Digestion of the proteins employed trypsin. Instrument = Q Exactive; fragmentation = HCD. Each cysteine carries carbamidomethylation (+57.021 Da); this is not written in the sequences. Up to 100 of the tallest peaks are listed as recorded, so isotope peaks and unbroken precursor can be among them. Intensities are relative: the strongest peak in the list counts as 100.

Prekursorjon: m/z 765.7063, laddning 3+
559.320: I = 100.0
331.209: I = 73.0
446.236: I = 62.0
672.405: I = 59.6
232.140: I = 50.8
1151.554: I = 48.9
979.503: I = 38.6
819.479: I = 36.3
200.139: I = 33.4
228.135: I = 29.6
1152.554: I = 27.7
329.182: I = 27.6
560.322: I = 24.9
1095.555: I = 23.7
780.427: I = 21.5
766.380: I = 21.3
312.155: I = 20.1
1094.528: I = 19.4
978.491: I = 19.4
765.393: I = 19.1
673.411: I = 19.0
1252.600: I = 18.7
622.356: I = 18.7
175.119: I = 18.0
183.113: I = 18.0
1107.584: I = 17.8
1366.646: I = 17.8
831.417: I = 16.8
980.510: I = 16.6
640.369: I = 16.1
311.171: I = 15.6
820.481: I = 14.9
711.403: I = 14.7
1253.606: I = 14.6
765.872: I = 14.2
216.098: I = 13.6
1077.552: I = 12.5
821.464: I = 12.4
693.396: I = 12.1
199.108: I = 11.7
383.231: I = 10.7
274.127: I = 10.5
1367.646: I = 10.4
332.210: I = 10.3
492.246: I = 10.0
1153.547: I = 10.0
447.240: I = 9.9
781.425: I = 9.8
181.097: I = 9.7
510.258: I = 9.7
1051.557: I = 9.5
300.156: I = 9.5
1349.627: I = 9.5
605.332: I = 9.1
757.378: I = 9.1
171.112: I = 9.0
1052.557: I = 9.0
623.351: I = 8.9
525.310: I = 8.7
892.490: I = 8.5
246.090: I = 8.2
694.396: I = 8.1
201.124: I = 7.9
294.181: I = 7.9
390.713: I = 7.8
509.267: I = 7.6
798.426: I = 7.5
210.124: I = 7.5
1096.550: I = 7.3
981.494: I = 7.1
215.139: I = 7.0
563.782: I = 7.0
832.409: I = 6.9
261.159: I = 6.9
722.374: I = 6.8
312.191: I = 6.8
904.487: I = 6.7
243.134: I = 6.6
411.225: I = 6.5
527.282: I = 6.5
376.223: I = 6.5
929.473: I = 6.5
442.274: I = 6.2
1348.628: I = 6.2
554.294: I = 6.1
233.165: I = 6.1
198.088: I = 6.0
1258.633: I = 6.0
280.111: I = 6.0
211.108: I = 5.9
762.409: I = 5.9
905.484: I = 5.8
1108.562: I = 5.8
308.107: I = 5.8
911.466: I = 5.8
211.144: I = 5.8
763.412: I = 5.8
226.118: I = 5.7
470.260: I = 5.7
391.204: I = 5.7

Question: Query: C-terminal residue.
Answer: R = arginine.

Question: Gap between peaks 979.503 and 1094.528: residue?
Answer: Subtraction gives 115.025, which matches the residue mass of aspartate (D) (115.027).

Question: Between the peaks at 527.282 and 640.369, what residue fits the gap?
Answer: Observed 113.087, residue mass 113.084, matched to leucine or isoleucine (L/I).

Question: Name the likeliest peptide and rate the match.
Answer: QVTPTIASMNTGDCFILDVGR - 0.99

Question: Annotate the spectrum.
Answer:
175.119 → y1 +R
232.140 → y2 +G
331.209 → y3 +V
446.236 → y4 +D
559.320 → y5 +L
672.405 → y6 +I
819.479 → y7 +F
979.503 → y8 +C
1094.528 → y9 +D
1151.554 → y10 +G
1252.600 → y11 +T
1366.646 → y12 +N
228.135 → b2 +QV
329.182 → b3 +T
527.282 → b5 +PT
640.369 → b6 +I
711.403 → b7 +A
929.473 → b9 +SM
1348.628 → y12-H2O
1349.627 → y12-NH3
210.124 → b2-H2O
211.108 → b2-NH3
311.171 → b3-H2O
312.155 → b3-NH3
509.267 → b5-H2O
510.258 → b5-NH3
622.356 → b6-H2O
693.396 → b7-H2O
780.427 → b8-H2O
911.466 → b9-H2O
200.139 → a2
171.112 → int(TP-CO)
181.097 → int(TP-H2O)
183.113 → int(VT-H2O)
198.088 → int(NT-H2O)
199.108 → int(TP)
201.124 → int(VT)
215.139 → int(TI)
216.098 → int(NT)
233.165 → int(FI-CO)
246.090 → int(MN)
261.159 → int(FI)
280.111 → int(CF-CO)
294.181 → int(PTI-H2O)
300.156 → int(TPT)
308.107 → int(CF)
312.191 → int(PTI)
383.231 → int(PTIA)
470.260 → int(PTIAS)
332.210 → y3 isotope
447.240 → y4 isotope
560.322 → y5 isotope
673.411 → y6 isotope
694.396 → b7-H2O isotope
781.425 → b8-H2O isotope
820.481 → y7 isotope
980.510 → y8 isotope
1152.554 → y10 isotope
1153.547 → y10 2nd isotope
1253.606 → y11 isotope
1367.646 → y12 isotope
Probably mixed in: ATLHDIAVATGGIVFGDDANIVK, 3+, precursor 766.41. Ions: y8 831.417, b9 892.490, y9 978.491, y10 1077.552, b12 1107.584